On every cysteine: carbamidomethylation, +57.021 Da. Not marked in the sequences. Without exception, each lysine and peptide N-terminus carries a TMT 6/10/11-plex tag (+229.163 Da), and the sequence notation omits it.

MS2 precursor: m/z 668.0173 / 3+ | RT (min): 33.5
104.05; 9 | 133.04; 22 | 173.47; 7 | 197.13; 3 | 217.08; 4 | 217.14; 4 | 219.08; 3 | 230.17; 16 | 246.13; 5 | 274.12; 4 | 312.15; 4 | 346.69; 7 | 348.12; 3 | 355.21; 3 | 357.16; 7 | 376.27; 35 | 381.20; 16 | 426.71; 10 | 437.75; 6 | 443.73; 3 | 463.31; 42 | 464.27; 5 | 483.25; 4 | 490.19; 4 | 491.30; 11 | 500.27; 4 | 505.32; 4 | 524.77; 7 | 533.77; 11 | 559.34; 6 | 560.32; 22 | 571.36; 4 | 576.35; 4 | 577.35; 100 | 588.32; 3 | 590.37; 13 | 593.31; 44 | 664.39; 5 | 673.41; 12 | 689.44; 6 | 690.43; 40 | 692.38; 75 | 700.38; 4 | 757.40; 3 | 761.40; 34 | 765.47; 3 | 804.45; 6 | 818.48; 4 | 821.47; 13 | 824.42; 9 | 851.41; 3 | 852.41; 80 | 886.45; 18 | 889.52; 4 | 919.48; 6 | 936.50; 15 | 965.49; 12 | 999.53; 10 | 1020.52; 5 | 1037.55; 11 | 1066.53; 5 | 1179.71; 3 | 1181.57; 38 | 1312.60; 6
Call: SFEVCITN(+0.98)MLNSK
Reliability: secure
Formula: C81[13C]8H146N18[15N]2O27S2; Theoretical neutral mass: 2001.0317 Da; Mass error: -0.8 ppm; Organism: Chaetomium thermophilum; Measured neutral mass: 2001.030 Da
Assignments: 104.05 = M immonium | 133.04 = C(cam) immonium | 217.08 = TN(+0.98) internal | 230.17 = tag ion | 246.13 = CI-CO internal | 274.12 = CI internal | 348.12 = TN(+0.98)M internal | 376.27 = y1 | 463.31 = y2 | 464.27 = b2 | 490.19 = CITN(+0.98) internal | 559.34 = y3-H2O | 560.32 = y3-NH3 | 577.35 = y3 | 593.31 = b3 | 664.39 = a4 | 673.41 = y4-NH3 | 690.43 = y4 | 692.38 = b4 | 804.45 = y5-NH3 | 821.47 = y5 | 824.42 = a5 | 852.41 = b5 | 919.48 = y6-NH3 | 936.50 = y6 | 965.49 = b6 | 1020.52 = y7-NH3 | 1037.55 = y7 | 1181.57 = b8 | 1312.60 = b9

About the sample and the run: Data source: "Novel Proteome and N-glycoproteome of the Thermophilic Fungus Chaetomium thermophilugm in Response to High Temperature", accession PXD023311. Sample source (organism): Thermochaetoides thermophila. The sample: strain: CGMCC 3.17990; material: mycelium; medium: CCM medium; time: 3 days growth; temperature: 30, 50 and 55 °C mixed in one TMT set; fraction: 11. Proteins were subjected to digestion with trypsin. MS/MS on Q Exactive Plus, fragmentation by HCD.